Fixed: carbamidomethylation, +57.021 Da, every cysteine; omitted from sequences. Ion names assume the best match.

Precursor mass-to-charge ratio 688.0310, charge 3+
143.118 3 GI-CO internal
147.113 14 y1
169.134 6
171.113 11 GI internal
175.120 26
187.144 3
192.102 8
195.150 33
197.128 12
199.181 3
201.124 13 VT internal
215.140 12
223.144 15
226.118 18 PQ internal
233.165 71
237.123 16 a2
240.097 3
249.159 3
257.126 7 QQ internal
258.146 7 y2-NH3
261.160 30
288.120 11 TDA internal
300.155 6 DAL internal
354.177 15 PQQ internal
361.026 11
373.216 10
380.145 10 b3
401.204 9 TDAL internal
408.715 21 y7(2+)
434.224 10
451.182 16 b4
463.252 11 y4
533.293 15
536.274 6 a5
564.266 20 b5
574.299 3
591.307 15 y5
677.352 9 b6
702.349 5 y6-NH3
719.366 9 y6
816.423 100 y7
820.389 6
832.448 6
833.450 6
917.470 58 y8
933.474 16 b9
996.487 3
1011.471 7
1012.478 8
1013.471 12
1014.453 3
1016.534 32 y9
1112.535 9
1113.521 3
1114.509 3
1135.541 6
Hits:
#1 YTDALIAQGIVTPQQSTQK	secure, 99%
PTMs: none
Mass error: -1.5 ppm

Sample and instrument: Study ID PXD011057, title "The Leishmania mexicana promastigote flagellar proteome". organism=Leishmania mexicana MHOM/GT/2001/U1103. Sample details: run type: fraction series; time: promastigote stage; material: deflagellated cell bodies; extract: detergent-soluble (1% octylglucoside supernatant); fraction: gel slice 3. Digestion was done with trypsin. Run on Q Exactive.